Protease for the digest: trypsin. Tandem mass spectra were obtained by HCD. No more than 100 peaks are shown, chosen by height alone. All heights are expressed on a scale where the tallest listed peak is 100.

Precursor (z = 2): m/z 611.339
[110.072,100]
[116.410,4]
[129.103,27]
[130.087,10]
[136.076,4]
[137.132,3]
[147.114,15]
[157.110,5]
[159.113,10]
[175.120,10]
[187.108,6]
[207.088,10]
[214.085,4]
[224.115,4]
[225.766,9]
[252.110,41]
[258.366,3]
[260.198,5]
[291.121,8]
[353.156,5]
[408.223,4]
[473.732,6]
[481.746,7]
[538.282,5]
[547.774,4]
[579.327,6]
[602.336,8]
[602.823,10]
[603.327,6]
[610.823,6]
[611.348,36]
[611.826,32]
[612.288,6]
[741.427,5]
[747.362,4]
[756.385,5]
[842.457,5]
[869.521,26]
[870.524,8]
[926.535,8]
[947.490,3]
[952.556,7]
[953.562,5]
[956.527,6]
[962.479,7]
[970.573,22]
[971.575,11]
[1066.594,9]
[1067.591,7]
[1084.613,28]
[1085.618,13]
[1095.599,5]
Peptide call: HNTPNRLELK
Confidence: secure, 99%
Monoisotopic mass: 1220.6626 Da; Matched intensity: 64%; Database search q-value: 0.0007
Identified fragments: 147.114: y1, 260.198: y2, 869.521: y7, 970.573: y8, 1084.613: y9, 252.110: b2, 353.156: b3, 962.479: b8, 481.746: b8++, 538.282: b9++, 129.103: y1-H2O, 130.087: y1-NH3, 952.556: y8-H2O, 1066.594: y9-H2O, 408.223: b7-H2O++, 224.115: a2, 602.336: parent-H2O++, 602.823: parent-NH3++, 110.072: imm(H), 603.327: parent-NH3++ isotope, 870.524: y7 isotope, 953.562: y8-H2O isotope, 971.575: y8 isotope, 1067.591: y9-H2O isotope, 1085.618: y9 isotope